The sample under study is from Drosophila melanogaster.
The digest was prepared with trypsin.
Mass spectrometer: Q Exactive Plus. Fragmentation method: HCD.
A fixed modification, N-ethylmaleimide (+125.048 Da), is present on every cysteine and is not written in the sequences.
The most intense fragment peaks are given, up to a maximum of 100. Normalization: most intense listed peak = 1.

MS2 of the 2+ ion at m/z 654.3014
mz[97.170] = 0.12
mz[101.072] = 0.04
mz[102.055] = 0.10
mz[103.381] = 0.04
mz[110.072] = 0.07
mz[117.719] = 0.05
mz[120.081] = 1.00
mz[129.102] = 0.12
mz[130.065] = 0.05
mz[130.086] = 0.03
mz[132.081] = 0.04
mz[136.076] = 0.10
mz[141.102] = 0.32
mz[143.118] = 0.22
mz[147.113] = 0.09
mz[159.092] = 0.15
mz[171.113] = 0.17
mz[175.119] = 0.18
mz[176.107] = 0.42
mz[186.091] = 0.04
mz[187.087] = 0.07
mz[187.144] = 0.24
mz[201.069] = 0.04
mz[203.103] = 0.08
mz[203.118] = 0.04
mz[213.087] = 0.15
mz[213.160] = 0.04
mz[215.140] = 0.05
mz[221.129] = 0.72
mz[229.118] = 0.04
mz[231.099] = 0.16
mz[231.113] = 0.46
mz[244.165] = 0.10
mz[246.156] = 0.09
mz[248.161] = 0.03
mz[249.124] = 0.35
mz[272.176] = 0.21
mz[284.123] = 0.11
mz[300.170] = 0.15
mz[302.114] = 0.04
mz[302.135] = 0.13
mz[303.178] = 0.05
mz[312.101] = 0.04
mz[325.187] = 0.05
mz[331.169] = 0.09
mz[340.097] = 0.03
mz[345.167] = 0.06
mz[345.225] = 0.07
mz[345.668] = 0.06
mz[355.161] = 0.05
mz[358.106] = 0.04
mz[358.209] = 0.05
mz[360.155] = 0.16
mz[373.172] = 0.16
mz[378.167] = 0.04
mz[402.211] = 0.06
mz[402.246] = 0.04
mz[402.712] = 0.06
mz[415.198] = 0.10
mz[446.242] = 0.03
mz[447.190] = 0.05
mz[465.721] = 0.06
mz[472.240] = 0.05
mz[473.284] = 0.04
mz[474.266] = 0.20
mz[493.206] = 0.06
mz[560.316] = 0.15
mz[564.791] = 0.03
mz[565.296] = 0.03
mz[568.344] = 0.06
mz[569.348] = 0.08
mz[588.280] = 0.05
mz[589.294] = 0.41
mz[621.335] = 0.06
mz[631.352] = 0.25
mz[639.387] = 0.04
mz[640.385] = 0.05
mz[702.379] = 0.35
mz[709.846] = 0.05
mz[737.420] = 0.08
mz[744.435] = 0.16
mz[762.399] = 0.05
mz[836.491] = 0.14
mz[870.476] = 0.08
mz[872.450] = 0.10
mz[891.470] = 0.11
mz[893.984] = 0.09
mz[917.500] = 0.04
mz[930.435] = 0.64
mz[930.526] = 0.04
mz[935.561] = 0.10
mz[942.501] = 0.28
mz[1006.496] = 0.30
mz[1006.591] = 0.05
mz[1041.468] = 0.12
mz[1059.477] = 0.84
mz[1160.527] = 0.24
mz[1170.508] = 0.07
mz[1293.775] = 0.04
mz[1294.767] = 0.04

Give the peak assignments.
{"102.055": "imm. E", "120.081": "imm. F", "143.118": "internal VA-CO", "171.113": "internal VA", "175.119": "y1", "203.103": "internal TE-CO", "213.087": "internal TE-H2O", "221.129": "a2", "229.118": "internal LD", "231.099": "internal TE", "231.113": "b2-H2O", "246.156": "y2", "249.124": "b2", "340.097": "internal EC-H2O", "345.225": "y3", "358.106": "internal EC", "360.155": "b3-H2O", "378.167": "b3", "465.721": "y7++", "474.266": "y4", "589.294": "y5", "702.379": "y6", "930.435": "y7", "1041.468": "y8-H2O", "1059.477": "y8", "1160.527": "y9"}

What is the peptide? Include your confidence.
  FTECLDEVAR, 99%

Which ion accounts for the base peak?
Ion imm. F is the peak at m/z 120.081: the immonium ion of phenylalanine.

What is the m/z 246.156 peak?
The ion y2 gives the peak at m/z 246.156; it corresponds to the last 2 residues (AR), charge 1+.

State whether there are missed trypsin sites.
None present.